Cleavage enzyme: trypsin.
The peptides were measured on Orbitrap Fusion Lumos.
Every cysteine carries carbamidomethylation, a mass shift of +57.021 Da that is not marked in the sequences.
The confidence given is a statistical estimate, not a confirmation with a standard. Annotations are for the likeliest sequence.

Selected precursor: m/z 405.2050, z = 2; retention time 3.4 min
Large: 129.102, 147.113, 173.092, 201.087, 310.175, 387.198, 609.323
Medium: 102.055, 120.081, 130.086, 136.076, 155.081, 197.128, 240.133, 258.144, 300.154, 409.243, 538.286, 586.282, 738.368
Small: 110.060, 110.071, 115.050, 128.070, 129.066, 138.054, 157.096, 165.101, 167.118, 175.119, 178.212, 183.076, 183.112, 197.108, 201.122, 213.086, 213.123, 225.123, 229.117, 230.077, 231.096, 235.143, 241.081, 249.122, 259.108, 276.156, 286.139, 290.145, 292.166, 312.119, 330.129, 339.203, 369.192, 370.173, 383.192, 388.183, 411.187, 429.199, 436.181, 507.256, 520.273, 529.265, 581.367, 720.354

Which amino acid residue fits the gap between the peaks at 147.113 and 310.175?
Gap 163.062: tyrosine (Y), residue mass 163.063.

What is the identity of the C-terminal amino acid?
Residue: lysine (K).

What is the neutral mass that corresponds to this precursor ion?
With 1.00728 as the proton mass, (m/z − 1.00728) × 2 = 808.395 Da.

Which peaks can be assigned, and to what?
* 147.113 = y1 +K
* 310.175 = y2 +Y
* 409.243 = y3 +V
* 538.286 = y4 +E
* 609.323 = y5 +A
* 738.368 = y6 +E
* 201.087 = b2 +AE
* 129.102 = y1-H2O
* 130.086 = y1-NH3
* 292.166 = y2-H2O
* 520.273 = y4-H2O
* 720.354 = y6-H2O
* 183.076 = b2-H2O
* 173.092 = a2
* 201.122 = internal-EV-CO
* 229.117 = internal-EV
* 300.154 = internal-AEV
* 312.119 = internal-EAE-H2O
* 330.129 = internal-EAE
* 429.199 = internal-EAEV
* 102.055 = Imm-E
* 136.076 = Imm-Y

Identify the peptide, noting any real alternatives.
AEAEVYK
Confidence: 99%

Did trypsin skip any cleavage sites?
None were missed.